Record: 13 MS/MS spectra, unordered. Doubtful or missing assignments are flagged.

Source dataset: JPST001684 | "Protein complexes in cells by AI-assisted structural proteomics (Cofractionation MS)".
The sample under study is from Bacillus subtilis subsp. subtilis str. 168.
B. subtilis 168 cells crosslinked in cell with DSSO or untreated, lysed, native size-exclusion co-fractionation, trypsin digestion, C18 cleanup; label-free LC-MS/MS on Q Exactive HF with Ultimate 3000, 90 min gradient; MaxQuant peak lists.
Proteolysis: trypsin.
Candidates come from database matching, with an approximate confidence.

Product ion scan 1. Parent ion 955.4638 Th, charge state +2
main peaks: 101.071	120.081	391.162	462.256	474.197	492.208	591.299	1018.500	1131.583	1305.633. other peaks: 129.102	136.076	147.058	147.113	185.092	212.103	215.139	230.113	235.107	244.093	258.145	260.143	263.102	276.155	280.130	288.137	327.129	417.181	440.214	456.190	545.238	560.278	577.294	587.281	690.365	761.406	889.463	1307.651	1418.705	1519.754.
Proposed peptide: FDQTIC[+71.0371]LEQAVESVEK, 90%
Protein match: Ferredoxin--NADP reductase 2 (yumC, O05268)
Ions assigned:
y1	147.113
y2	276.155
y4	462.256
y5	591.299
y6	690.365
y7	761.406
y8	889.463
y9	1018.500
y10	1131.583
y11	1305.633
y12	1418.705
y13	1519.754
b2	263.102
b3	391.162
b4	492.208
y1-H2O	129.102
y2-H2O	258.145
b4-H2O	474.197
b5-H2O	587.281
a2	235.107
internal-QT-H2O	212.103
internal-TI	215.139
internal-QT	230.113
internal-DQ	244.093
internal-IC[+71.0371]-CO	260.143
internal-IC[+71.0371]	288.137
internal-C[+71.0371]LE	417.181
internal-C[+71.0371]LEQ	545.238
imm. Q	101.071
imm. F	120.081

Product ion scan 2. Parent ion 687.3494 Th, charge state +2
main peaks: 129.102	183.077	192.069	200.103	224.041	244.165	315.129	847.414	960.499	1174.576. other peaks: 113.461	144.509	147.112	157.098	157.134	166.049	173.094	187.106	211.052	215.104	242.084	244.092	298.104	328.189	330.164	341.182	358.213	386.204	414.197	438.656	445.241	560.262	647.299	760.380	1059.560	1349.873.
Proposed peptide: AQDVISLSDSNPK, 99%
Chemical formula: C57H96N16O23 | Protein match: Acireductone dioxygenase (mtnD, O31669) | Order taken from the database: A1-Q2
Ions assigned:
y1	147.112
y2	244.165
y3	358.213
y4	445.241
y5	560.262
y6	647.299
y7	760.380
y8	847.414
y9	960.499
y10	1059.560
b2	200.103
b3	315.129
b4	414.197
y1-H2O	129.102
y3-NH3	341.182
b2-NH3	183.077
b3-NH3	298.104
a4	386.204
internal-DV-CO	187.106
internal-DV	215.104
internal-QD	244.092
internal-DVI	328.189

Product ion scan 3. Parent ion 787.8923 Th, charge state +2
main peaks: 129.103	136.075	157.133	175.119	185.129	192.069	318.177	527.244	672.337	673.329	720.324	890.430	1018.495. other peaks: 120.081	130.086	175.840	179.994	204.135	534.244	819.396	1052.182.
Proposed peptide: LAESGVQAVWC[+71.0371]NAR, 90%
Protein match: Uncharacterized N-acetyltransferase YitI (yitI, O06744)
Ions assigned:
y1	175.119
y4	534.244
y5	720.324
y6	819.396
y7	890.430
y8	1018.495
b2	185.129
a2	157.133

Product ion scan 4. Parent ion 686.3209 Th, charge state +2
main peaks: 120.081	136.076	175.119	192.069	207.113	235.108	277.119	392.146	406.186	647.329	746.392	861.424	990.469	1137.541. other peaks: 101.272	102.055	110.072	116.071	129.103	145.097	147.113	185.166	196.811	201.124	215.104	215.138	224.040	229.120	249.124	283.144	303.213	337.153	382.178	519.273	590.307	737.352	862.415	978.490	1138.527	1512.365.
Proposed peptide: AYFEDVGALGC[+71.0371]R, 90%
Protein match: Cysteine--tRNA ligase (cysS, Q06752)
Ions assigned:
y1	175.119
y3	406.186
y4	519.273
y5	590.307
y6	647.329
y7	746.392
y8	861.424
y9	990.469
y10	1137.541
b2	235.108
b3	382.178
a2	207.113
internal-DV	215.104
internal-FE-CO	249.124
internal-FE	277.119
internal-FED	392.146
imm. E	102.055
imm. F	120.081
imm. Y	136.076

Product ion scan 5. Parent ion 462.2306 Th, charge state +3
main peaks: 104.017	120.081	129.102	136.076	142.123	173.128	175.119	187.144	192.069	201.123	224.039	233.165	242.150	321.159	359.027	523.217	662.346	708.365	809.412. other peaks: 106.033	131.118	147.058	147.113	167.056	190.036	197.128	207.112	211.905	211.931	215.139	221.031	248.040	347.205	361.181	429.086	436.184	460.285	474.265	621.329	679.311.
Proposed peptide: SIIQYTGVSDC[+71.0371]K, 90%
Protein match: Aspartyl/glutamyl-tRNA(Asn/Gln) amidotransferase subunit B (gatB, O30509)
Ions assigned:
y1	147.113
y2	321.159
y3	436.184
y4	523.217
y6	679.311
b2	201.123
y1-H2O	129.102
a2	173.128
imm. Y	136.076

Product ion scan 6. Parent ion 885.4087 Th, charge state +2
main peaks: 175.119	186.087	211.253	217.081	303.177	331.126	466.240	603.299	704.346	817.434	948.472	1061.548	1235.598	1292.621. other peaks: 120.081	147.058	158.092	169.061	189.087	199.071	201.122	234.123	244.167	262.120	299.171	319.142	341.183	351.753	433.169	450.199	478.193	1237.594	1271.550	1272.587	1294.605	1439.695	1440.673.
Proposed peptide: SENFGC[+71.0371]LMITHYQR, 90%
Protein match: Vegetative protein 296 (sufC, P80866)
Ions assigned:
y1	175.119
y2	303.177
y3	466.240
y4	603.299
y5	704.346
y6	817.434
y7	948.472
y8	1061.548
y9	1235.598
y10	1292.621
y11	1439.695
b2	217.081
b3	331.126
b4	478.193
y1-NH3	158.092
b2-H2O	199.071
a2	189.087
a4	450.199
internal-NF-CO	234.123
internal-NF	262.120
internal-NFG	319.142
imm. F	120.081

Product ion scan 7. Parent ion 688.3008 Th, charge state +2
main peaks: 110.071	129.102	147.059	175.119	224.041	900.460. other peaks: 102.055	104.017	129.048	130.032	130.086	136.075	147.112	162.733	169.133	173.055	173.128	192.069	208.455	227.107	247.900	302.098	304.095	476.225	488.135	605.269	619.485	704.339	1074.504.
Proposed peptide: DGEC[+71.0371]PVVEWDR, 90%
Protein match: Immunity protein YobK (yobK, O34596)
Ions assigned:
y1	175.119
y3	476.225
y4	605.269
y5	704.339
y7	900.460
y8	1074.504
b2	173.055
b3	302.098
imm. E	102.055

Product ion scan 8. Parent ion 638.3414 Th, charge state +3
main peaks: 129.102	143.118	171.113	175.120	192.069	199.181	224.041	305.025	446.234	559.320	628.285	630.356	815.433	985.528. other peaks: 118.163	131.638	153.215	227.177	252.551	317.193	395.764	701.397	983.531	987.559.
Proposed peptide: GISDQSNLLGLNAAIEAAR, 99%
Chemical formula: C80H137N25O29 | Protein match: Putative sensory transducer protein YfmS (yfmS, O06477) | Order taken from the database: G1-I2, S3-L9, G10-L11
Ions assigned:
y1	175.120
y3	317.193
y4	446.234
y5	559.320
y6	630.356
y7	701.397
y8	815.433
y10	985.528
b2	171.113
a2	143.118
internal-LL-CO	199.181
internal-LL	227.177

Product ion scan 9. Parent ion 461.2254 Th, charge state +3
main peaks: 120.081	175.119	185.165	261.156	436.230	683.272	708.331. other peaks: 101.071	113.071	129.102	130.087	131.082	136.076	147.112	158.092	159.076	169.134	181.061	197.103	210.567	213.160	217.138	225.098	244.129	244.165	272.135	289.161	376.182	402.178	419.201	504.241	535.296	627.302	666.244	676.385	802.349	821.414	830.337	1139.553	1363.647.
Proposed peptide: QNGERDFVFNR, 99%
Chemical formula: C59H88N20O19 | Protein match: Uncharacterized sugar kinase YdjE (ydjE, O34768) | Order taken from the database: G3-F7
Ions assigned:
y1	175.119
y2	289.161
y3	436.230
y4	535.296
y9	1139.553
y10^2+	627.302
y1-NH3	158.092
y3-NH3	419.201
b2-H2O	225.098
b6-NH3	683.272
b7-NH3	830.337
a1	101.071
a3	272.135
imm. F	120.081

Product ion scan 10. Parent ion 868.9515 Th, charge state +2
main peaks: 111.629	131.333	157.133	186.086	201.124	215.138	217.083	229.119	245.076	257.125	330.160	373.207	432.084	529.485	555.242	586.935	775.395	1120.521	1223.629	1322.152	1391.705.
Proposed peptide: ANAASVFGDIFQLLDR, 60%
Ions assigned:
y10	1223.629
b2	186.086
b3	257.125
y12-H2O	1391.705

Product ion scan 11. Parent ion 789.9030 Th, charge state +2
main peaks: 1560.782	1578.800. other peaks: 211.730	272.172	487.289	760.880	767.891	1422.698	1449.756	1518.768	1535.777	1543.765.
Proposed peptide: EVGREYGTTTGRPR, 60%
Ions assigned:
y2	272.172
y13	1449.756
p	1578.800

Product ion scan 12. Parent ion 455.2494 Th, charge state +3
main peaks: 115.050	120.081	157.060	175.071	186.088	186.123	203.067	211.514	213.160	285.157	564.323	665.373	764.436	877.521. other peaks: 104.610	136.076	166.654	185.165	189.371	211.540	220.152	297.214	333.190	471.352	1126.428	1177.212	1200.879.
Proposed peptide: SDANVLVTFNRK, 90%
Chemical formula: C59H98N18O19 | Protein match: Polyisoprenyl-teichoic acid--peptidoglycan teichoic acid transferase TagT (tagT, Q7WY78) | Order taken from the database: S1-D2, A3-V5, F9-K12
Ions assigned:
y4	564.323
y5	665.373
y5^2+	333.190
y6	764.436
y7	877.521
b2	203.067
a2	175.071
internal-VL-CO	185.165
internal-AN	186.088
internal-VL	213.160
internal-ANV	285.157
imm. F	120.081

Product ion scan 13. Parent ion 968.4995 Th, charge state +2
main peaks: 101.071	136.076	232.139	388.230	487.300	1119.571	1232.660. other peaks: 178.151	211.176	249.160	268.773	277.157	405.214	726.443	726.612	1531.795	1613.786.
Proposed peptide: LYQNGQIGEEFAVVGVGR, 90%
Chemical formula: C86H134N24O27 | Protein match: Glucose-6-phosphate 1-dehydrogenase (zwf, P54547) | Order taken from the database: L1-Y2, N4-Q6, G8-V13, G15-V16, G17-R18
Ions assigned:
y2	232.139
y4	388.230
y5	487.300
y11	1119.571
y12	1232.660
y15	1531.795
b2	277.157
b3	405.214
a2	249.160
imm. Q	101.071
imm. Y	136.076